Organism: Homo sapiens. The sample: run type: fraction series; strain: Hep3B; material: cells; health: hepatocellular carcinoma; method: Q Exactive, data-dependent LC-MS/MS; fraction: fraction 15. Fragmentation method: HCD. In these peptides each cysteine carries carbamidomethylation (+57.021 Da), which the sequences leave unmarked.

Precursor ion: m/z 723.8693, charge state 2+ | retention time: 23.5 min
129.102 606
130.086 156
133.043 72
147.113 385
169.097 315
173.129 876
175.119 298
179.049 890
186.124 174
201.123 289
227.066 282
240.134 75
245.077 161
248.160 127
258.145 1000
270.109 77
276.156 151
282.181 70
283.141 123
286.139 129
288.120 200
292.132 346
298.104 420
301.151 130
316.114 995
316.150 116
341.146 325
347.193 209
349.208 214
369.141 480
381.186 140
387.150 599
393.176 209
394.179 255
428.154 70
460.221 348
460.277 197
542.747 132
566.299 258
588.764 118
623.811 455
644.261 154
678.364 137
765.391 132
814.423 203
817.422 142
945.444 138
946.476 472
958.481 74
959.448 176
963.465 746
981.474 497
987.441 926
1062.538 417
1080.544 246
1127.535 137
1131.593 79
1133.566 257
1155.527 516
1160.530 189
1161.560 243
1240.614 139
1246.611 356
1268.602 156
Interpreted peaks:
129.102: y1-H2O
130.086: y1-NH3
147.113: y1
173.129: a2
201.123: b2
258.145: y2-H2O
276.156: y2
286.139: int(IDG)
301.151: int(DGK)
316.150: b3
347.193: y3
460.277: y4
566.299: y10 2+
623.811: y11 2+
817.422: y7
946.476: y8
1131.593: y10
1246.611: y11
Proposed peptide: SIDGKEELDLAEK
Certainty: very high, 99%
Chemical formula: C61H103N15O25
Backbone bonds with an ion: 8 of 12
Order not shown by the fragments: S1-I2, G4-K5, E7-D9